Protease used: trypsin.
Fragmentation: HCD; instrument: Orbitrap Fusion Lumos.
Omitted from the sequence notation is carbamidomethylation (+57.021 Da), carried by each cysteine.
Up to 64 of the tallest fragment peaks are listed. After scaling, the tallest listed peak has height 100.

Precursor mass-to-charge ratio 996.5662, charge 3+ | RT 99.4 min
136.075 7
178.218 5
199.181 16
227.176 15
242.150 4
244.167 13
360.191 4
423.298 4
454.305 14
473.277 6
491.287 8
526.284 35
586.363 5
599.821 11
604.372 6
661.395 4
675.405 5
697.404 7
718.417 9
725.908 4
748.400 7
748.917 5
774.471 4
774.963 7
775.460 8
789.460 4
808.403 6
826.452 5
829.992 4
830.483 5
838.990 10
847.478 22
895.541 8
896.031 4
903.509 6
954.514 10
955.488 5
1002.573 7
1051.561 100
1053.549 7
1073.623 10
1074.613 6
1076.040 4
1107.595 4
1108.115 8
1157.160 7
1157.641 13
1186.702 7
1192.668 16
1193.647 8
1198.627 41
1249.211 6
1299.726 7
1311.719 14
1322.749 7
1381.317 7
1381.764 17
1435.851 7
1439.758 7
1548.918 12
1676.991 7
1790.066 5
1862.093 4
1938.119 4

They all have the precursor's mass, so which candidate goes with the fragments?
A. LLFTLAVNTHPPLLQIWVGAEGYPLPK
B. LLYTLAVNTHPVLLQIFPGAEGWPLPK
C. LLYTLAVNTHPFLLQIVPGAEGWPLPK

Candidate B: LLYTLAVNTHPVLLQIFPGAEGWPLPK.

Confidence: 99%
Fragment assignments: immonium Y (136.075), a2 (199.181), b2 (227.176), internal LQ (242.150), y2 (244.167), internal PVLL (423.298), y4 (454.305), b4-H2O (473.277), b4 (491.287), y10(2+) (526.284), b5-H2O (586.363), y11(2+) (599.821), b5 (604.372), b6 (675.405), y6 (697.404), b13(2+) (718.417), b7 (774.471), b14(2+) (774.963), b14(2+) 13C (775.460), y7 (826.452), b15-H2O(2+) (829.992), b15-NH3(2+) (830.483), b15(2+) (838.990), b16(2+) (895.541), y9 (954.514), y10 (1051.561), y20(2+) (1107.595), y21(2+) (1157.160), y22(2+) (1192.668), y11 (1198.627), y23(2+) (1249.211), y24(2+) (1299.726), y12 (1311.719), b12 (1322.749), b13 (1435.851), y13 (1439.758), b14 (1548.918), b15 (1676.991), b16 (1790.066), y17 (1862.093)